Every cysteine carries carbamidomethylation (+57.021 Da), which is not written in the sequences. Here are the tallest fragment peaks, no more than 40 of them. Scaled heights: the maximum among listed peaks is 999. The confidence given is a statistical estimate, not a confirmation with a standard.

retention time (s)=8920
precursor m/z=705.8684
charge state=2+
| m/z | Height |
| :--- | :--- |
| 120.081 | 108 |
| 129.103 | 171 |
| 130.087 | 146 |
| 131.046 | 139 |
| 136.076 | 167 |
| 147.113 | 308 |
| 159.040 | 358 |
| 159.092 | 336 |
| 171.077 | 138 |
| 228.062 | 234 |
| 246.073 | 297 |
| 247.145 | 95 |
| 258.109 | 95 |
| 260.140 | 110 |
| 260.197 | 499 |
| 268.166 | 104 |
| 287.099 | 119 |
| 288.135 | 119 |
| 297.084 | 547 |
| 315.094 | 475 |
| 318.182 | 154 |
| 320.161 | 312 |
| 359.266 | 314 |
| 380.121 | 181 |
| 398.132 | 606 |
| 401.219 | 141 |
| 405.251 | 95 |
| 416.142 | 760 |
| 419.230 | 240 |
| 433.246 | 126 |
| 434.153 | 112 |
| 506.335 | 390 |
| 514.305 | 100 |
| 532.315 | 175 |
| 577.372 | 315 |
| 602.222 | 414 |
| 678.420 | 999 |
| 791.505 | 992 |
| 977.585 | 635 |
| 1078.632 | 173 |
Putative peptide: (carb)-DSSTWLTAFVLK (prob. 0.90)
Calculated mass: 1409.7191 Da
Intensity explained: 80%
Cleavages seen: 11 of 11
Protein's organism: Homo sapiens
Stretches of unproven order: none
Assigned peaks:
120.081,imm F
129.103,y1-H2O
130.087,y1-NH3
131.046,a1
147.113,y1
159.040,b1
159.092,imm W
228.062,b2-H2O
246.073,b2
247.145,internal FV
260.140,internal TW-CO
260.197,y2
288.135,internal TW
315.094,b3-H2O
318.182,internal AFV
320.161,internal TAF
359.266,y3
401.219,internal TWL
416.142,b4-H2O
419.230,internal TAFV
433.246,internal LTAF
434.153,b4
506.335,y4
577.372,y5
602.222,b5-H2O
678.420,y6
791.505,y7
977.585,y8
1078.632,y9

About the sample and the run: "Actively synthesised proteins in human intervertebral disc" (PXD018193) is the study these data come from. Organism of origin: Homo sapiens. Protease for the digest: trypsin. Recorded with HCD fragmentation (instrument: Orbitrap Fusion Lumos).